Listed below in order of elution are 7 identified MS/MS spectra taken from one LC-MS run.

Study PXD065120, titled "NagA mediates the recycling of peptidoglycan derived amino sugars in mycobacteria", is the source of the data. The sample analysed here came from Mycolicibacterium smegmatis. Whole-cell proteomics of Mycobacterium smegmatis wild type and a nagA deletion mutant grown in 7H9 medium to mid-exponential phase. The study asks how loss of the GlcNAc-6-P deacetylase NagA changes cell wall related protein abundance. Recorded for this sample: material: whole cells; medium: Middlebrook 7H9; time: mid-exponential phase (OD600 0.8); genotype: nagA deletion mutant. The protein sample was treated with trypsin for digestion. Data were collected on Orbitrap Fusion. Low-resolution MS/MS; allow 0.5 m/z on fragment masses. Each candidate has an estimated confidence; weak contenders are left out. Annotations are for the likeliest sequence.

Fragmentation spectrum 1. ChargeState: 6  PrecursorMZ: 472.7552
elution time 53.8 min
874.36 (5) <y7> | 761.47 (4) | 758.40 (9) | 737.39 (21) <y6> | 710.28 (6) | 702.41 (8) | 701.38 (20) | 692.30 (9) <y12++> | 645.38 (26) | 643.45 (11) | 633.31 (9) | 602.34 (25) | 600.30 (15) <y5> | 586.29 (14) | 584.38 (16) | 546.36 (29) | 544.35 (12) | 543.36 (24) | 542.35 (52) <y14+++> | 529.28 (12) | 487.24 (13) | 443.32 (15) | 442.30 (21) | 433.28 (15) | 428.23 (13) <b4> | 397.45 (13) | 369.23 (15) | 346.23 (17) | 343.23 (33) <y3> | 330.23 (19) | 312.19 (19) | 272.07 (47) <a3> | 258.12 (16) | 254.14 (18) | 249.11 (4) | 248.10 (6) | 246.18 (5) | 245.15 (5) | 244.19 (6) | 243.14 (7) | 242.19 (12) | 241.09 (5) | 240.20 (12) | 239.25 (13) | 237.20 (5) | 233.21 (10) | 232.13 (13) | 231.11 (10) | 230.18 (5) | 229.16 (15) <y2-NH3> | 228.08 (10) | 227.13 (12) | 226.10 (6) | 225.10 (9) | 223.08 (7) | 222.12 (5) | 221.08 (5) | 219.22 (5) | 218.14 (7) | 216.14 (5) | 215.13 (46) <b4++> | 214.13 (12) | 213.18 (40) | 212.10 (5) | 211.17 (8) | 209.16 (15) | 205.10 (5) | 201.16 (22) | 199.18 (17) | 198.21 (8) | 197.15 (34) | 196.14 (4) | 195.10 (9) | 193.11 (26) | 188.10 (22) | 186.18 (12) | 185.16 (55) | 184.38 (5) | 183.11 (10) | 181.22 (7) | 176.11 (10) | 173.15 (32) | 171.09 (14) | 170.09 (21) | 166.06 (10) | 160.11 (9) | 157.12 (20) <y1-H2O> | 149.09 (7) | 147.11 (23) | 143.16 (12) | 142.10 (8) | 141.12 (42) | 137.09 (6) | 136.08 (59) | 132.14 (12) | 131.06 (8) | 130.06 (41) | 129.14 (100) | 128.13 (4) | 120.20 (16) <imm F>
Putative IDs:
1. DAIKFPDVIHALKPDPVTHHQEPAR (0.90)

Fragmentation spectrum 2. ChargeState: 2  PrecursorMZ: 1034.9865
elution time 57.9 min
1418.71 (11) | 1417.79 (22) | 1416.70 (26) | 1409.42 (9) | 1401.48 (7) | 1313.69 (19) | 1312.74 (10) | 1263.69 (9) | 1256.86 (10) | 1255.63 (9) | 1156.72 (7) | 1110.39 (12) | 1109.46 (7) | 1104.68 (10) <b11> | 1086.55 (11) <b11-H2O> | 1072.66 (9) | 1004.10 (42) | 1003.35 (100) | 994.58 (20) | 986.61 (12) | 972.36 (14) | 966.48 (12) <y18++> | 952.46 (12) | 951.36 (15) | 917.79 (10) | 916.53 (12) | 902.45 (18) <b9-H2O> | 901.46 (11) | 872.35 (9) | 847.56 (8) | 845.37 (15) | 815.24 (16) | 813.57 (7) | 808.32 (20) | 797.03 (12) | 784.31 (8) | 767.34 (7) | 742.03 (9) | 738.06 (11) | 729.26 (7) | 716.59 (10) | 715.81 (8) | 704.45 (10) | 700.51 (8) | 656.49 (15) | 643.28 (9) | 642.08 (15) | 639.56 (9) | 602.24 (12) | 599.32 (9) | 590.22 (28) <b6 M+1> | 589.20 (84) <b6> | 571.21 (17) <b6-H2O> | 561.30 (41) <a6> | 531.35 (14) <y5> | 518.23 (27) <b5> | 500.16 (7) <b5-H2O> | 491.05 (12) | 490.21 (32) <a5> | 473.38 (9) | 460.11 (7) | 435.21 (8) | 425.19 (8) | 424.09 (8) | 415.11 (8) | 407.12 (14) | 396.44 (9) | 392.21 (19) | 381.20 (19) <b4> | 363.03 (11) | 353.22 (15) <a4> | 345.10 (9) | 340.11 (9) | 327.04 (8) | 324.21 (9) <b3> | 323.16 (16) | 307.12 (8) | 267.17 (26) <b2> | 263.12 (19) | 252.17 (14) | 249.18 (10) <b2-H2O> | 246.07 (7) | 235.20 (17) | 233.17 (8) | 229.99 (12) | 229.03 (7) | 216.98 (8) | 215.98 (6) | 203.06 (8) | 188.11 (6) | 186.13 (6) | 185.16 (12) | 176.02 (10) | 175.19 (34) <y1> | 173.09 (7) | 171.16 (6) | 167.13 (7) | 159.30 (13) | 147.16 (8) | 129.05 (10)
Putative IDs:
1. HEGGHAPFSLAWM[Oxidation]TAVGER (0.99)

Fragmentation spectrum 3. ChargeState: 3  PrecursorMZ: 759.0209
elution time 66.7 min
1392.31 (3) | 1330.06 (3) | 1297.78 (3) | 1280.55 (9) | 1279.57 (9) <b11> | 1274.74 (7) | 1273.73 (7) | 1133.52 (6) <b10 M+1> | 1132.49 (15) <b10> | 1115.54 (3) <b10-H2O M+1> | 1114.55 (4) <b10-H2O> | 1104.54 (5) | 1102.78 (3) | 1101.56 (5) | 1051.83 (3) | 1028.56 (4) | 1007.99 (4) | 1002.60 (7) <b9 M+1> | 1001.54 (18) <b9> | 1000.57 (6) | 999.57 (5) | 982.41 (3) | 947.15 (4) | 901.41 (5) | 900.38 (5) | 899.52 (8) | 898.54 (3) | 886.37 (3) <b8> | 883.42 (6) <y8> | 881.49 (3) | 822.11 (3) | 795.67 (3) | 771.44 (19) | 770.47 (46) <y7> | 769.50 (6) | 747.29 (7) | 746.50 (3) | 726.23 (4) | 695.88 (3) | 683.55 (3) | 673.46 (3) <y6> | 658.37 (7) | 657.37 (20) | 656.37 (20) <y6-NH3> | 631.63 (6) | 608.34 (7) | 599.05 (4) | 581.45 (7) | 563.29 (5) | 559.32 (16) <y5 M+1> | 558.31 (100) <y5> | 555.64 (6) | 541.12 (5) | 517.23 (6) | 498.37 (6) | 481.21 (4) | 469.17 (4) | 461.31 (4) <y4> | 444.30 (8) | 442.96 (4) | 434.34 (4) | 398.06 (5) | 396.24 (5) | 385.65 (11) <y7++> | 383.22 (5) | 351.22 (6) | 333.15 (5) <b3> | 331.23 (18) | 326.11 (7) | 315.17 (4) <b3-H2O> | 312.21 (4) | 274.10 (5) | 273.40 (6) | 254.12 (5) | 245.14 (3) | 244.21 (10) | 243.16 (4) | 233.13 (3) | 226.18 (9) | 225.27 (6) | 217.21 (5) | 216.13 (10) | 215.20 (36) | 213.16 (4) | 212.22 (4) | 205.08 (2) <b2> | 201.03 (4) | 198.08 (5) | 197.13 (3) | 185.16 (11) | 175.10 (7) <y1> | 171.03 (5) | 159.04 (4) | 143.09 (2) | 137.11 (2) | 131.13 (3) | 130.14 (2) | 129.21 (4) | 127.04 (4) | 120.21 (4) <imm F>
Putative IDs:
1. GFQSIHESDMM[Oxidation]LLPDPNTAR (0.98)

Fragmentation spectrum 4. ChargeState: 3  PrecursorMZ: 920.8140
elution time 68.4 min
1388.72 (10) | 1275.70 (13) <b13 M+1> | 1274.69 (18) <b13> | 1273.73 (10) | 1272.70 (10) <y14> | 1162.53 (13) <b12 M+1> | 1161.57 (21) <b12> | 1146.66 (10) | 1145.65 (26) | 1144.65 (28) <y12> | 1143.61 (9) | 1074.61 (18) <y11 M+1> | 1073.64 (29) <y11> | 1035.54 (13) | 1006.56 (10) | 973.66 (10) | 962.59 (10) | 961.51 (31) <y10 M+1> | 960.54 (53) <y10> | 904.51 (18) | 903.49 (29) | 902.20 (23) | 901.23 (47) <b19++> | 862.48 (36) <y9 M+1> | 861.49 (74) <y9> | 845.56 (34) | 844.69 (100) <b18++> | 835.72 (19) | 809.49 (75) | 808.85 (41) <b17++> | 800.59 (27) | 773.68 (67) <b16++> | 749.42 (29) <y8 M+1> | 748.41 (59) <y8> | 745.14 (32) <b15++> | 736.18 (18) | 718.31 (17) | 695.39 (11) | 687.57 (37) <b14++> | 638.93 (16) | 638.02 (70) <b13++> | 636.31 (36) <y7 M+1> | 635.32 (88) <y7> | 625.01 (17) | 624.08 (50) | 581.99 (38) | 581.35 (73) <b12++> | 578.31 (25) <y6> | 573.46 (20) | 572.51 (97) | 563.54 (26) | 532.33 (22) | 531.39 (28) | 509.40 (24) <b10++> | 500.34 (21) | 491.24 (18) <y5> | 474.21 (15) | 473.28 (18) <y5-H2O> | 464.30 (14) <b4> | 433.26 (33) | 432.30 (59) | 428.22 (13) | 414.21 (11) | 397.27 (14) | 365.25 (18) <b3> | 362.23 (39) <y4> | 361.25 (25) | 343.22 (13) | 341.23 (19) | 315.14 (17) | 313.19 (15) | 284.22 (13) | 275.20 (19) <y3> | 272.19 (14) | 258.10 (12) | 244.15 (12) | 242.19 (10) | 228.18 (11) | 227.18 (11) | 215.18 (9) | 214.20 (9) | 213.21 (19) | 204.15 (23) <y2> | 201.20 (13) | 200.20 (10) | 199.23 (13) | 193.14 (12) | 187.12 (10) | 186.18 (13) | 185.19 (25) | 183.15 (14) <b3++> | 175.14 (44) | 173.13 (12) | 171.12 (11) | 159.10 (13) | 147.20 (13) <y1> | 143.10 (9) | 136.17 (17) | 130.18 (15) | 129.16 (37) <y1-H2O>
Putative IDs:
1. INHVHTGGNSSGIVDGAALVLIGSESAGK (0.99)

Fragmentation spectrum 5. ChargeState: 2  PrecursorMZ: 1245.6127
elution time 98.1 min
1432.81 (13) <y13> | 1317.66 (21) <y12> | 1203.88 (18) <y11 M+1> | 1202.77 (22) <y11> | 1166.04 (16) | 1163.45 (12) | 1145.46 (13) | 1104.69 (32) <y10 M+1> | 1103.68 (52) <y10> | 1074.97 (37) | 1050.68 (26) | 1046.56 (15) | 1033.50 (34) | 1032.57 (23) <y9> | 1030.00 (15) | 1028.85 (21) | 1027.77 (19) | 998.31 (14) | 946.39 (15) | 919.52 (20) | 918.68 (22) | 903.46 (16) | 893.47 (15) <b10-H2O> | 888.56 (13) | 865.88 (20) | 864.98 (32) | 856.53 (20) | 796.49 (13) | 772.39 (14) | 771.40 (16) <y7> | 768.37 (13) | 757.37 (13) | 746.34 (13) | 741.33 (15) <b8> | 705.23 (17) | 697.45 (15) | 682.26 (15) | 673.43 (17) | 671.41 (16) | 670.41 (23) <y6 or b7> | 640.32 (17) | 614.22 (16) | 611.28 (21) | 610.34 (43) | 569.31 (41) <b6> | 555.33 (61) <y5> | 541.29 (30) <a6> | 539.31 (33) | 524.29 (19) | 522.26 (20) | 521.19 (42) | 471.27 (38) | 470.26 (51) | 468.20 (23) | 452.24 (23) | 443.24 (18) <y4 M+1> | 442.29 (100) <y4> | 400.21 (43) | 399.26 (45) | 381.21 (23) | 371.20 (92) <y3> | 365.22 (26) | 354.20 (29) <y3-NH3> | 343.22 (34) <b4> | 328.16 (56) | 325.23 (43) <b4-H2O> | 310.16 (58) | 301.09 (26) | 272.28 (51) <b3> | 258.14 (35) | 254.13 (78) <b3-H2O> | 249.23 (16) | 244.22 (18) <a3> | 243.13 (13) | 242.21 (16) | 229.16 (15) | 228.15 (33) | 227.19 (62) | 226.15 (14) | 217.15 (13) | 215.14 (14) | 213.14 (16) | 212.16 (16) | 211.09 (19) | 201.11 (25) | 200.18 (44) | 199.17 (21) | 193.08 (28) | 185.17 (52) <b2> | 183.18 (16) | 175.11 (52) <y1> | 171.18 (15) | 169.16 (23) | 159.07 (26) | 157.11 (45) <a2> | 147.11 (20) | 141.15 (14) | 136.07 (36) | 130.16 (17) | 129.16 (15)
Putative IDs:
1. ALSAPETAAVM[Oxidation]DDVANFTDIAPVR (0.99)

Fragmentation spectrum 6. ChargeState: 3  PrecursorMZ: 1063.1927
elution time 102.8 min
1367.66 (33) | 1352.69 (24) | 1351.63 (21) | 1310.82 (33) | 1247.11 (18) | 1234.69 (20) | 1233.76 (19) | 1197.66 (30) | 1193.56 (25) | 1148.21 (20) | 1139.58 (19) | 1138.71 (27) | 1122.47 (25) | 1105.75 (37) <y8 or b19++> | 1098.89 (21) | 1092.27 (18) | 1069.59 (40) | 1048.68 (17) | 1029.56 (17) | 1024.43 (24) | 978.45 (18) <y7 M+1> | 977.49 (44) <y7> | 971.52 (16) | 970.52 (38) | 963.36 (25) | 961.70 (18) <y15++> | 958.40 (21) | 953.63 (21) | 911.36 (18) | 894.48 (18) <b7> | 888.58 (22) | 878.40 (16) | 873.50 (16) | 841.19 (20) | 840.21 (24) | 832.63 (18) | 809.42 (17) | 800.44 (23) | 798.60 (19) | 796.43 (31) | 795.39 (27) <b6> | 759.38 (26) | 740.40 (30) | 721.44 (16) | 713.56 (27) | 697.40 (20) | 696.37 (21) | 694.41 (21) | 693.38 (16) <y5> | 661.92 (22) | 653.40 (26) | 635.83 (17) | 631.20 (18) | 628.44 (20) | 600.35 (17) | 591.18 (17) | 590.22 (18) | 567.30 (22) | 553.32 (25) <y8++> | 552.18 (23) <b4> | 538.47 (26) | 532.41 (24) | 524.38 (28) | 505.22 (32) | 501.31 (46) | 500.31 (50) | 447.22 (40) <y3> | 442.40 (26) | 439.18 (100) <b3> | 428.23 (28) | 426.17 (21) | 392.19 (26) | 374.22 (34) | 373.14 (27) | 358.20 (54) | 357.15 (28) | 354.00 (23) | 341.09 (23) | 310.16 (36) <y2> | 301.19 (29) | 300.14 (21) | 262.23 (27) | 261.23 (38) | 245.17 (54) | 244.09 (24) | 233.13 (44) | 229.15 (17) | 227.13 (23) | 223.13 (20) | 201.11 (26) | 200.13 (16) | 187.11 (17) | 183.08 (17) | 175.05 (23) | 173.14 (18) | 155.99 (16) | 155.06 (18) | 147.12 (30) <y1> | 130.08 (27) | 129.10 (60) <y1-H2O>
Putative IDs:
1. WDHIQDVGDISQFELDAIKHFFVHYK (0.99)

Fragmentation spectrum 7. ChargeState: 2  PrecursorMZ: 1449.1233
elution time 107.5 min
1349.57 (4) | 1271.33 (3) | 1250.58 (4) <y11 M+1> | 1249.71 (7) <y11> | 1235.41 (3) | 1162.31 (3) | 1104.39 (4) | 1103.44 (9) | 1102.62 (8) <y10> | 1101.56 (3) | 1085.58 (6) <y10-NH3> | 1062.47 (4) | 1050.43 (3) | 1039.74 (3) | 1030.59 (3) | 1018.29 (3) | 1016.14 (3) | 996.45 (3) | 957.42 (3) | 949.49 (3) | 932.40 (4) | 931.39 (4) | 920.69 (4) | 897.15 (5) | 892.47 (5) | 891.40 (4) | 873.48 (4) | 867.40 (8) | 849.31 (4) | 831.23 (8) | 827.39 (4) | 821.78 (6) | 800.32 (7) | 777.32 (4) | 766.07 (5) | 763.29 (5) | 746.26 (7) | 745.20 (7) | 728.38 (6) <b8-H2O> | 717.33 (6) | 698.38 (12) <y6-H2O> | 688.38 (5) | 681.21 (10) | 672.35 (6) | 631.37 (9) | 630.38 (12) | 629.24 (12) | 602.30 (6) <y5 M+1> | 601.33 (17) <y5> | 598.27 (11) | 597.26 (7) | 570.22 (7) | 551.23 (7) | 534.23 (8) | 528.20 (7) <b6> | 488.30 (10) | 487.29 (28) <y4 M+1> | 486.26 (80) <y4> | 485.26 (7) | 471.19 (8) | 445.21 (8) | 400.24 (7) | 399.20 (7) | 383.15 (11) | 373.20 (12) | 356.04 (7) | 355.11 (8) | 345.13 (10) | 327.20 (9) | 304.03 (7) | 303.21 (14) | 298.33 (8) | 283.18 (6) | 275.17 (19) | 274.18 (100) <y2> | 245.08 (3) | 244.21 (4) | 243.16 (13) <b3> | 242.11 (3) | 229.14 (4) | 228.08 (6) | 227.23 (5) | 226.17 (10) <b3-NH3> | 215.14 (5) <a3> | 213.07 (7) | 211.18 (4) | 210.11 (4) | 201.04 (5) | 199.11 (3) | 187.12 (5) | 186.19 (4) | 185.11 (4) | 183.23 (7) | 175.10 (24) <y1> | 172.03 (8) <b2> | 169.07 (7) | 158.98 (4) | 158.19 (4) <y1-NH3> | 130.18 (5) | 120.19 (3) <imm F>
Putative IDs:
1. GNAMGPAFWEEM[Oxidation]PDVFGTLDDDPDVR (0.90)